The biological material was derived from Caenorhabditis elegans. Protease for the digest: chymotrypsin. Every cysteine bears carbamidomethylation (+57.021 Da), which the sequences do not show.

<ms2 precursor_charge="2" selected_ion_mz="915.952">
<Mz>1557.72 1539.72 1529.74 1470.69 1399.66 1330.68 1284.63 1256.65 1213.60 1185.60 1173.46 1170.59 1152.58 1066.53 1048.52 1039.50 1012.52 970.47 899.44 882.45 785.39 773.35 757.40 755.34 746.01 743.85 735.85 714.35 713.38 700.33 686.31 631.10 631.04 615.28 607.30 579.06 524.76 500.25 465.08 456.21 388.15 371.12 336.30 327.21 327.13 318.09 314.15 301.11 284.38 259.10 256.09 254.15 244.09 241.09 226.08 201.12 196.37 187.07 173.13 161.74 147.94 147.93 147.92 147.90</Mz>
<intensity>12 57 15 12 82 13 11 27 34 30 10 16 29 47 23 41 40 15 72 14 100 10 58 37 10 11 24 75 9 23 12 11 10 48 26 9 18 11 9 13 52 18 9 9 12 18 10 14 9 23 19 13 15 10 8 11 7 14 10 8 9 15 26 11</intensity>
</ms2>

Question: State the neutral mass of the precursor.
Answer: It comes to 1829.889 Da, via (m/z − 1.00728) × 2.

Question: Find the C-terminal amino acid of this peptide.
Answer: A, that is, alanine.

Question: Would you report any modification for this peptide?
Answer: No modification to report.

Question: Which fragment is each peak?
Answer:
- internal-SI-CO, 173.13
- internal-AD, 187.07
- internal-SI, 201.12
- internal-NE-H2O, 226.08
- b3-H2O, 241.09
- internal-NE, 244.09
- b3, 259.10
- internal-GNE, 301.11
- internal-IGR, 327.21
- b4-NH3, 371.12
- b4, 388.15
- internal-PPSFA, 500.25
- b11-H2O 2+, 524.76
- b12 2+, 607.30
- internal-PPSFAD, 615.28
- b14 2+, 700.33
- y15-H2O 2+, 713.38
- b7, 714.35
- b15 2+, 735.85
- a8, 757.40
- b8, 785.39
- b9, 882.45
- b11-H2O, 1048.52
- b11, 1066.53
- a12, 1185.60
- b12, 1213.60
- a13, 1256.65
- b13, 1284.63
- y14, 1330.68
- b14, 1399.66
- b15, 1470.69
- a16, 1529.74
- b16-H2O, 1539.72
- b16, 1557.72

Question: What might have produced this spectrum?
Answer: SGNEIGRAPPSFADASIAA
Assignment confidence: 0.99

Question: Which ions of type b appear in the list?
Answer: b3, b4, b7, b8, b9, b11, b12, b13, b14, b15 and b16.

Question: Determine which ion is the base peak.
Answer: Peak m/z 785.39 -> b8: the first 8 residues (SGNEIGRA), charge 1+.

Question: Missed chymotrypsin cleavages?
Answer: Cleavage did not occur after F12; the total is 1.

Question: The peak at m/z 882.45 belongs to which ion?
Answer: The signal at m/z 882.45 corresponds to b9, namely the first 9 residues (SGNEIGRAP), charge 1+.